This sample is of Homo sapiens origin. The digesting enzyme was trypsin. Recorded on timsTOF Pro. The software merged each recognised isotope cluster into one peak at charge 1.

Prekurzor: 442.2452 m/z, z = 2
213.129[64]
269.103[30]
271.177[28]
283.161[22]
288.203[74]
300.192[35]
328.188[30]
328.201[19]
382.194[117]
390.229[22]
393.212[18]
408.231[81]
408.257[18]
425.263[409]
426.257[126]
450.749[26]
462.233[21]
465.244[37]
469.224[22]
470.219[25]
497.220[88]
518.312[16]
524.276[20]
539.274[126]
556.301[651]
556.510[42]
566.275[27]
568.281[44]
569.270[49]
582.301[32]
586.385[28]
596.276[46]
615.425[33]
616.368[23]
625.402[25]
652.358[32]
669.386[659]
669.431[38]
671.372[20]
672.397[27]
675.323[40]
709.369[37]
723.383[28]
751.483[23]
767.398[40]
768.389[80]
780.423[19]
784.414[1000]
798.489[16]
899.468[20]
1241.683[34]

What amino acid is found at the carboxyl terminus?
That is arginine (R).

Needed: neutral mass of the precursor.
Take the m/z, subtract 1.00728, multiply what remains by 2, and you get 882.476 Da.

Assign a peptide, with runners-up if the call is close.
VDLMHLR
ID confidence: 0.99
Other possibilities: none found

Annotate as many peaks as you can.
271.18	y2-NH3
288.20	y2
300.19	a3
328.19	b3
408.23	y3-NH3
425.26	y3
497.22	int. DLMH
539.27	y4-NH3
556.30	y4
652.36	y5-NH3
669.39	y5
709.37	b6
784.41	y6

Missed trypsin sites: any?
No.

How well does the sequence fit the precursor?
Computed m/z 442.2446, giving +1.5 ppm error.